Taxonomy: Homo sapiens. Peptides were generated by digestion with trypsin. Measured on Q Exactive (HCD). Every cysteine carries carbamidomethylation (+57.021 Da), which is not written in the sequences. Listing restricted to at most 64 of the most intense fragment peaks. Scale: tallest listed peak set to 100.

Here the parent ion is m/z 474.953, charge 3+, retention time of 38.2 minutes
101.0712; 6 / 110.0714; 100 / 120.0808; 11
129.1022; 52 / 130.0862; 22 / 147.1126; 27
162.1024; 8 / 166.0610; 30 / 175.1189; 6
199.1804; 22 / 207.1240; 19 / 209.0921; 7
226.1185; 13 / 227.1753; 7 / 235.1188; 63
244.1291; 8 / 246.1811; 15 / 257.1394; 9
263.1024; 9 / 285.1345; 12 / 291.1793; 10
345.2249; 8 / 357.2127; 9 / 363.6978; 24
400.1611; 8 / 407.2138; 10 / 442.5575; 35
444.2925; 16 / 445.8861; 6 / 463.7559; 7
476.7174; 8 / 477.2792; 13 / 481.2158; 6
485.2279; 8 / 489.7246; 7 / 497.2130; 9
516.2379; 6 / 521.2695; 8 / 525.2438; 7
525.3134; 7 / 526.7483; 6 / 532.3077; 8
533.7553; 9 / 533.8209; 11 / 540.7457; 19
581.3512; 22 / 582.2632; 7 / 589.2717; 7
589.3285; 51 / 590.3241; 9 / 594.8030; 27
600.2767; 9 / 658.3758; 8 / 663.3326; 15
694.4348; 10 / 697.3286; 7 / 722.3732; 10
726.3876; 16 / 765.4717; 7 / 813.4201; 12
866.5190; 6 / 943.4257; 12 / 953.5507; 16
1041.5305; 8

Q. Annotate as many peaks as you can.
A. 175.1189 is y1+ +R, 345.2249 is y3+ +AV, 444.2925 is y4+ +V, 581.3512 is y5+ +H, 291.1793 is y5++, 694.4348 is y6+ +L, 765.4717 is y7+ +A, 866.5190 is y8+ +T, 953.5507 is y9+ +S, 477.2792 is y9++, 533.8209 is y10++ +L, 244.1291 is b2+ +DK, 357.2127 is b3+ +L, 658.3758 is b6+ +LST, 525.3134 is y10-NH3++, 226.1185 is b2-H2O+, 110.0714 is immonium H

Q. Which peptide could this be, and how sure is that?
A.
1) DKLLSTALHVAVR: confident, 99%

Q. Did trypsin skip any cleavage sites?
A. 1, namely after K2.

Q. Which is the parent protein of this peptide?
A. Ankyrin repeat domain-containing protein 1 (ANKRD1, Q15327), residues 216 to 228.